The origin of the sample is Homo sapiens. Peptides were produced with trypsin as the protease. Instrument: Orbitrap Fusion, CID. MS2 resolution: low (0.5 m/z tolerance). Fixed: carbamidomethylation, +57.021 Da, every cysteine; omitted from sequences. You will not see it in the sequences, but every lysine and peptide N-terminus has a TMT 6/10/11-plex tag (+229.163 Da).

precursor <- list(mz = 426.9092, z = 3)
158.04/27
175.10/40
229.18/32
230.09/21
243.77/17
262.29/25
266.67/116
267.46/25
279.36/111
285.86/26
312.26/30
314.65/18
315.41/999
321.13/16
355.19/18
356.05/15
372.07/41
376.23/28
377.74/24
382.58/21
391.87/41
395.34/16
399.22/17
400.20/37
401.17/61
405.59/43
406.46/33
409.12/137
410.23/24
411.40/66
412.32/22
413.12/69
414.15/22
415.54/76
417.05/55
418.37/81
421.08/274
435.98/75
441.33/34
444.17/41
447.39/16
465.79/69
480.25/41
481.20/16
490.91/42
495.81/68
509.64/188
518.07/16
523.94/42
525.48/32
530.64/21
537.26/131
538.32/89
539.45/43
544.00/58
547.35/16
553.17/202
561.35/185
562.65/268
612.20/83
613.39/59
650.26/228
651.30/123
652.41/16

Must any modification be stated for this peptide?
No reportable modification.

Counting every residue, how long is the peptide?
The peptide is 10 residues long.

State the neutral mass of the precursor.
First m/z − 1.00728, then × 3: 1277.706 Da.

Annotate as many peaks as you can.
y1 +R 175.10; y3 +FS 409.12; y4 +A 480.25; y5 +G 537.26; y6 +L 650.26; b4^2 315.41; b8^2 509.64; b9^2 +S 553.17; b4-17 612.20; precursor-18^3 421.08; y3 isotope 410.23; y4 isotope 481.20; y6 isotope 651.30

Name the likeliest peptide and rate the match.
* ARGDLGAFSR	99%

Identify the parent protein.
Peptidyl-prolyl cis-trans isomerase NIMA-interacting 1 (PIN1, Q13526), residues 118 to 127.

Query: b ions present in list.
b4, b8 and b9.

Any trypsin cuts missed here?
No cut occurred after R2, so the count is 1.

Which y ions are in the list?
y1, y3, y4, y5 and y6.